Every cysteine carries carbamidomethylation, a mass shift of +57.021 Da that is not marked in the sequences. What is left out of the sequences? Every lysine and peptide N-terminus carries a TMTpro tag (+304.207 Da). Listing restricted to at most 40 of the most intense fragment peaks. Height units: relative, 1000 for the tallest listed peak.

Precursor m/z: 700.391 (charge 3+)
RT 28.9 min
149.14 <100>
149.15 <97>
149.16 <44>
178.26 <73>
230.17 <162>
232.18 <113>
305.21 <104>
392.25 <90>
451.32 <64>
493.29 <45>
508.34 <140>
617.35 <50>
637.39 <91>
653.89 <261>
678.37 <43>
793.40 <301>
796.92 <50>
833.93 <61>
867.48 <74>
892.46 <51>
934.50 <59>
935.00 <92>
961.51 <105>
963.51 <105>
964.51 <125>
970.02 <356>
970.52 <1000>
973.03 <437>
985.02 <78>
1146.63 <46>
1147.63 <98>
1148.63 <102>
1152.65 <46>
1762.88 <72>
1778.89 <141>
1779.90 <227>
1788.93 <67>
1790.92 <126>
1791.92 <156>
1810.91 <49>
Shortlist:
1. STGQDVALRTEEGK (confidence 0.99)
Modified residues: only the fixed ones | Calculated monoisotopic mass: 2098.1515 Da | Backbone bonds with an ion: 10 of 13 | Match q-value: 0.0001 | Protein: Titin (Ttn, A2ASS6) | Taxon: Mus musculus | Measured neutral mass: 2098.151 Da
Fragment matches:
y1: 451.32
y2: 508.34
y3: 637.39
y5: 867.48
y9^2: 653.89
b1: 392.25
b2: 493.29
b4: 678.37
b5: 793.40
b6: 892.46
b7: 963.51
whole tag: 305.21
b7 iso1: 964.51

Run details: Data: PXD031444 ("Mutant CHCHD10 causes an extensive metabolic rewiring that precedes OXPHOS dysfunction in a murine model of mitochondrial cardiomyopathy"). The biological material was derived from Mus musculus. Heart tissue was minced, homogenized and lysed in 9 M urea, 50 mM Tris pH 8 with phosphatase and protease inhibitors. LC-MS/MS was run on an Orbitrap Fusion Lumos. The sample: material: heart. Enzyme: trypsin. Tandem mass spectra were obtained on Orbitrap Fusion Lumos by means of HCD fragmentation.